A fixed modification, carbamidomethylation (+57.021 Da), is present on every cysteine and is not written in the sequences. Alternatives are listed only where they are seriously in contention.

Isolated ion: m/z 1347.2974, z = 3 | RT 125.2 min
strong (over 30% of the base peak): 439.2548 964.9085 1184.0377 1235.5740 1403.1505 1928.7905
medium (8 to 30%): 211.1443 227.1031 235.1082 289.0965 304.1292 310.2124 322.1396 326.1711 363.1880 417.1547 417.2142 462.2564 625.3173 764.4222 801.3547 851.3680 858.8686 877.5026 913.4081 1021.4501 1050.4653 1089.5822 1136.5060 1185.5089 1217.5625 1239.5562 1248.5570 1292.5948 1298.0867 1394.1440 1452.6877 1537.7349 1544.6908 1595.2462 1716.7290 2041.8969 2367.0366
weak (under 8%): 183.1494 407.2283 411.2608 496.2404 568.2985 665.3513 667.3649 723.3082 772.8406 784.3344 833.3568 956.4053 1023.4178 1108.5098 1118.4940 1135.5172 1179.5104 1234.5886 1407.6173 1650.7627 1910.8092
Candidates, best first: {"YASICQQN(deam)GLVPIVEPEVLPDGDHDLEHCQYVSEK": 0.98}
Formula: C175H267N45O61S2 | Intensity explained: 89% | Backbone bonds with an ion: 24 of 34 | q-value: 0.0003 | Source protein: Fructose-bisphosphate aldolase B (Aldob, P00884) | Residues: 174-208 | Taxon: Rattus norvegicus | Neutral mass: 4038.870 Da | Stretches of unproven order: Y1-A2, I4-Q6, P12-I13, E17-V18, P20-D21, G22-D23, C29-Q30, S33-K35
Annotated peaks: y24²⁺ 1403.1505, y20²⁺ 1184.0377, y16 1928.7905, y16²⁺ 964.9085, int(PIVE) 439.2548, b11 1235.5740, y14 1716.7290, y12 1544.6908, y17²⁺ 1021.4501, b3-H2O 304.1292, b11-H2O 1217.5625, y8 1050.4653, y21²⁺ 1248.5570, b3 322.1396, b10 1136.5060, y25²⁺ 1452.6877, b7 851.3680, y3 363.1880, y10 1292.5948, int(VEP) 326.1711, y20 2367.0366, y27²⁺ 1537.7349, int(CQ) 289.0965, y22²⁺ 1298.0867, int(CQQ) 417.1547, y28²⁺ 1595.2462, y24-H2O²⁺ 1394.1440, y17 2041.8969, y21-H2O²⁺ 1239.5562, y14²⁺ 858.8686, y7 913.4081, int(PI) 211.1443, b4-H2O 417.2142, int(LVP) 310.2124, y5 625.3173, y4 462.2564, int(EP) 227.1031, b2 235.1082, b10-H2O 1118.4940, b6 723.3082, int(PIVEPE) 665.3513, y11 1407.6173, y9 1179.5104, y16-H2O 1910.8092, y29-NH3²⁺ 1650.7627, y12²⁺ 772.8406, a10 1108.5098, int(PI-CO) 183.1494, b7-H2O 833.3568, b9 1023.4178, y16-NH3²⁺ 956.4053, y19²⁺ 1135.5172

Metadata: Sample source (organism): Rattus norvegicus. Liver homogenized in sodium deoxycholate buffer, reduced/alkylated (TCEP, chloroacetamide), trypsin digested, SDB-RPS StageTip cleanup; nanoLC C18 120 min gradient, Q Exactive HF-X DDA top20 HCD positive mode; MaxQuant LFQ. Sample conditions: strain: Sprague-Dawley; material: liver; treatment: disulfiram; dose: 100 mg/kg body weight; medium: standard diet; time: 12 weeks. Enzymatic digestion was performed using trypsin. Which fragmentation method? HCD.